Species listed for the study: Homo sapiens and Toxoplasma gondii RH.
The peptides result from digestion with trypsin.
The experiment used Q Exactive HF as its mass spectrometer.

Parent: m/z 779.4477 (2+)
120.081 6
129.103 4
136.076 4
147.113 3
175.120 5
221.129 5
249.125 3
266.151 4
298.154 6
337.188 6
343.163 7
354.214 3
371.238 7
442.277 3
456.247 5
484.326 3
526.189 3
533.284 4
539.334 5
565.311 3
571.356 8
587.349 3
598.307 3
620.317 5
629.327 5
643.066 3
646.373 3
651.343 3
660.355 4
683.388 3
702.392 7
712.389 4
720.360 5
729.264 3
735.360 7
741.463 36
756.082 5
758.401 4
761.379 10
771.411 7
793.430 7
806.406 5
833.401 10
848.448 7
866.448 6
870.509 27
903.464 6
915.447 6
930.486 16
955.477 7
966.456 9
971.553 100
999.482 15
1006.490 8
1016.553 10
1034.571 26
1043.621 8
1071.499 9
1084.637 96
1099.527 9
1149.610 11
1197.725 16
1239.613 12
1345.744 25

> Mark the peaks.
[(175.120, "y1 +R"), (371.238, "y3 +PV"), (484.326, "y4 +L"), (571.356, "y5 +S"), (741.463, "y7 +GL"), (870.509, "y8 +E"), (971.553, "y9 +T"), (1084.637, "y10 +L"), (1197.725, "y11 +L"), (587.349, "b6"), (354.214, "y3-NH3"), (343.163, "b4-H2O"), (456.247, "b5-H2O")]

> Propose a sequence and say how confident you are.
#1 STATLLTEGLSLPVR (0.99)

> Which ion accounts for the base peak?
The signal at m/z 971.553 is annotated y9: the last 9 residues (TEGLSLPVR), charge 1+.

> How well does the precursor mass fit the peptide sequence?
The m/z should be 779.4460 in theory, so the error is +2.2 ppm.

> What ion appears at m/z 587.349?
Ion b6 is the peak at m/z 587.349: the first 6 residues (STATLL), charge 1+.